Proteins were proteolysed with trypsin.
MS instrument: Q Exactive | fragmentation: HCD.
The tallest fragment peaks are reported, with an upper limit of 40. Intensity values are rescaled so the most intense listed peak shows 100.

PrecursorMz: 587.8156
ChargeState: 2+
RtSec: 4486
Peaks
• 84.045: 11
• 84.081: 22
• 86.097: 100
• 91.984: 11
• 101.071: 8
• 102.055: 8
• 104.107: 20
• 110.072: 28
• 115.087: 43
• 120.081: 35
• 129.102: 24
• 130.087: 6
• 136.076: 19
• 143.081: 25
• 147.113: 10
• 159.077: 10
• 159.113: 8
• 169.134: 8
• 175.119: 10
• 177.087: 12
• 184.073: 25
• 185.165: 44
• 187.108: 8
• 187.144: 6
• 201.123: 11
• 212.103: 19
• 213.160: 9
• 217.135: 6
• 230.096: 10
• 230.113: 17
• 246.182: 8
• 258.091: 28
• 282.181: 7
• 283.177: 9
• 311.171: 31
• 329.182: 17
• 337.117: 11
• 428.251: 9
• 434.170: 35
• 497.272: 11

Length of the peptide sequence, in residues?
The peptide is 11 residues long.

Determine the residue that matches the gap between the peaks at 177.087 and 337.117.
The separation is 160.030, consistent with cysteine (C) with carbamidomethylation at residue mass 160.031.

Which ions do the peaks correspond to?
177.087 [y2 +SA], 337.117 [y3 +C(cam)], 434.170 [y4 +P], 143.081 [b1 +(carb)-V], 230.113 [b2 +S], 329.182 [b3 +V], 428.251 [b4 +V], 159.077 [y2-H2O], 212.103 [b2-H2O], 311.171 [b3-H2O], 497.272 [b5-H2O], 115.087 [a1], 159.113 [internal-SV-CO], 187.108 [internal-SV], 201.123 [internal-SI], 230.096 [internal-PC(cam)-CO], 258.091 [internal-PC(cam)], 86.097 [Imm-L/I]

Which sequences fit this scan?
1. (carb)-VSVVSILPC(cam)SA, probability 0.85

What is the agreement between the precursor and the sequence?
Calculated m/z 587.8105 implies an error of +8.8 ppm.

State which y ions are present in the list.
y2, y3 and y4.

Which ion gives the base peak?
The peak at m/z 86.097 is Imm-L/I: the immonium ion of leucine or isoleucine.